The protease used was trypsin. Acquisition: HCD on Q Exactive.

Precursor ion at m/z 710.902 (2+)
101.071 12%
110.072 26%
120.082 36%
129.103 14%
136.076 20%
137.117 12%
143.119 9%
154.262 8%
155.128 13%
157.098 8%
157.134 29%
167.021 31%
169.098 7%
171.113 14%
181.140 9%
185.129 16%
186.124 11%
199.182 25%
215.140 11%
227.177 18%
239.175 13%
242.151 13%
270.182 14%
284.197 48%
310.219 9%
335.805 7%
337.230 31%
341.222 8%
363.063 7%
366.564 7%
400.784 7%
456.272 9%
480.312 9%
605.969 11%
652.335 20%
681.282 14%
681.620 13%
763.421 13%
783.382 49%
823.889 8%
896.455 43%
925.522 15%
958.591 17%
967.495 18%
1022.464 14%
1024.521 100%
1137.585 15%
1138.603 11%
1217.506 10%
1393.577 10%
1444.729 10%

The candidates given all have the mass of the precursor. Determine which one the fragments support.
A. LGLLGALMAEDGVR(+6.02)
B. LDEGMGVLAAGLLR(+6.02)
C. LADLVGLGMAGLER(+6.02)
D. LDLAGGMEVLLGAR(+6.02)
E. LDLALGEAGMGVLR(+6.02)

A
In terms of matched b and y ions, the counts are 10 for A, 1 for B, 2 for C, 1 for D and 1 for E.

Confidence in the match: secure
Fragment assignments: 143.12 (a2+); 171.11 (b2+); 181.14 (y1+); 242.15 (internal LGA); 284.20 (b3+); 337.23 (y3+); 341.22 (internal GLLG); 652.34 (y6+); 783.38 (y7+); 896.46 (y8+); 967.50 (y9+); 1024.52 (y10+); 1137.59 (y11+)